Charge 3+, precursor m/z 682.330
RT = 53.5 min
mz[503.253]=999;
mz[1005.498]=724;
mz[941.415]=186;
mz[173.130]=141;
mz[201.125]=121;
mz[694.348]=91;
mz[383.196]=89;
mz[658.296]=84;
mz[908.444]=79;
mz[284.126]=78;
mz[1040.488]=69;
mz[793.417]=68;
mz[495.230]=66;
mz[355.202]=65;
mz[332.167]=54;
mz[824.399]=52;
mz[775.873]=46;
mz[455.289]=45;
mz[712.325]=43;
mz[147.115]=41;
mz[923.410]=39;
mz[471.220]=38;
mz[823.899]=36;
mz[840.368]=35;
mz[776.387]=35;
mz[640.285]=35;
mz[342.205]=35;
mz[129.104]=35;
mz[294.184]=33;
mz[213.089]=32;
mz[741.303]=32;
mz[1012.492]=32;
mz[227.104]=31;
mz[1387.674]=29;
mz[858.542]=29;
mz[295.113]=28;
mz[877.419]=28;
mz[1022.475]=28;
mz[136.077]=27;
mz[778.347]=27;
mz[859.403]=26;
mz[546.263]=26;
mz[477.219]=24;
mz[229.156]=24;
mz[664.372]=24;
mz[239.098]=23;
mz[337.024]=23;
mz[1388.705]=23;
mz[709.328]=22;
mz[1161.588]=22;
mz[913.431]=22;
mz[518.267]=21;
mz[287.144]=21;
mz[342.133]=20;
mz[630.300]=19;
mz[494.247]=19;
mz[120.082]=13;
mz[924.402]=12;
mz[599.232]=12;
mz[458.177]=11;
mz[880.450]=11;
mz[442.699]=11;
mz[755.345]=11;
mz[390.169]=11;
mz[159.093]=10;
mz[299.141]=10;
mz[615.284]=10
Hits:
1. SLMYYPEGVPDEEQLFK: 99%
PTMs: none; Formula: C94H137N19O30S; Theoretical neutral mass: 2043.9499 Da; Matched intensity: 84%; Bond coverage: 13 of 16; Taxon: Homo sapiens; Measured neutral mass: 2043.968 Da
Peak identities: 120.082 -> imm(F), 129.104 -> y1-H2O, 136.077 -> imm(Y), 147.115 -> y1, 173.130 -> a2, 201.125 -> b2, 213.089 -> int. PD, 227.104 -> int. PE, 284.126 -> int. PEG, 294.184 -> y2, 295.113 -> int. MY, 332.167 -> b3, 342.133 -> int. PDE, 383.196 -> int. PEGV, 390.169 -> int. YPE, 458.177 -> int. MYY, 477.219 -> b4-H2O, 494.247 -> y8-H2O^2, 495.230 -> b4, 503.253 -> y8^2, 518.267 -> int. EQLF, 599.232 -> int. PDEEQ, 630.300 -> a5, 640.285 -> b5-H2O, 658.296 -> b5, 664.372 -> y5, 694.348 -> y12^2, 712.325 -> int. PDEEQL, 755.345 -> b6, 775.873 -> y13^2, 776.387 -> y6-NH3, 793.417 -> y6, 908.444 -> y7, 923.410 -> b8-H2O, 941.415 -> b8, 1005.498 -> y8, 1012.492 -> a9, 1022.475 -> b9-H2O, 1040.488 -> b9, 1161.588 -> y10, 1387.674 -> y12

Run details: The sample was prepared from Homo sapiens. Fragmentation method: HCD.